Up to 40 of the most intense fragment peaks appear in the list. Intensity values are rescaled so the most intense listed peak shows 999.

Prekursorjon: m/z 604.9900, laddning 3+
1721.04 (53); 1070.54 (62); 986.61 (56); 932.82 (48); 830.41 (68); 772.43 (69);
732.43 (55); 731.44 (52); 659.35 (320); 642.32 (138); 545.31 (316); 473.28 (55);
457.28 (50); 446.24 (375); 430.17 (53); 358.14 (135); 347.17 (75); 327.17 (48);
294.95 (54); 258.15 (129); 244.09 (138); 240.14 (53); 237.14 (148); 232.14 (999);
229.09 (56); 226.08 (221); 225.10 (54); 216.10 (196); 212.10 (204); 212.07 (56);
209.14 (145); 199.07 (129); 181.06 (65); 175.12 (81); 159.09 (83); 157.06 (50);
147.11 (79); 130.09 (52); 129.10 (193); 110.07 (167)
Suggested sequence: NTIRSGISPN(+0.98)LNVVDGR
Assignment confidence: tentative
Alternative assignments: N(+0.98)TIRSGISPNLNVVDGR (doubtful)
These differ only in where the modification sits.
Protein match: Spindle assembly abnormal protein 6 homolog (SASS6, Q6UVJ0) | Observed mass: 1811.948 Da
Peaks accounted for for the first candidate:
175.12 → y1
199.07 → b2-NH3
216.10 → b2
232.14 → y2
240.14 → internal SGI-H2O
258.15 → internal SGI
347.17 → y3
446.24 → y4
545.31 → y5
642.32 → y6-NH3
659.35 → y6
772.43 → y7

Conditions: Organism(s): Homo sapiens. MS2 fragmentation method: HCD.